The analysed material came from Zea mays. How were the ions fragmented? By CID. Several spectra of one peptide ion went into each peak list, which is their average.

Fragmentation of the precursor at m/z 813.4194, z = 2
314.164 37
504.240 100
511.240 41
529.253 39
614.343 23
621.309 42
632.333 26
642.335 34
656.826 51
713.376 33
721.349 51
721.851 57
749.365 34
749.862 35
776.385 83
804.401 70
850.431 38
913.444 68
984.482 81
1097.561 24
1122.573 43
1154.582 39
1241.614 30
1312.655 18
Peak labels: {"504.240": "y4", "776.385": "y7", "984.482": "y9", "804.401": "precursor-H2O++", "913.444": "y8", "721.851": "y14++ M+1", "721.349": "y14++", "656.826": "y13++", "1122.573": "b12", "621.309": "y12++", "511.240": "b6-H2O", "529.253": "b6", "1154.582": "y11", "850.431": "b9", "314.164": "b3", "642.335": "b7", "713.376": "b8", "1241.614": "y12", "632.333": "y5", "1097.561": "y10", "614.343": "a7", "1312.655": "y13"}
Matches:
1. ALEASGIAHGSKPMEK - 99%
PTMs: none; Chemical formula: C69H116N20O23S; Matched intensity: 94%; Bond coverage: 10 of 15; Residues whose order the peaks leave open: A1-L2, G10-S11, P13-K16